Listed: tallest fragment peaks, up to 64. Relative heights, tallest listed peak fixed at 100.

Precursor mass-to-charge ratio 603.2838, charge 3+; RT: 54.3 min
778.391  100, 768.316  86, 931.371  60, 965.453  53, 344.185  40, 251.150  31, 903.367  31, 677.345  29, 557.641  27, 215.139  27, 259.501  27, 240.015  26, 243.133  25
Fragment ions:
677.345 y6
778.391 y7
251.150 b2
768.316 b7
931.371 b8
Best candidate: IHDSEADYVTTDNLSK (high)
PTMs: none; Chemical formula: C76H118N20O31; Calculated mass: 1806.8272 Da; Precursor error: +1.3 ppm; Share of listed intensity explained: 55%; Precursor neutral mass: 1806.830 Da

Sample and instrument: Source species: Mus musculus. Protease used: trypsin. Acquired on Orbitrap Exploris 480 with HCD.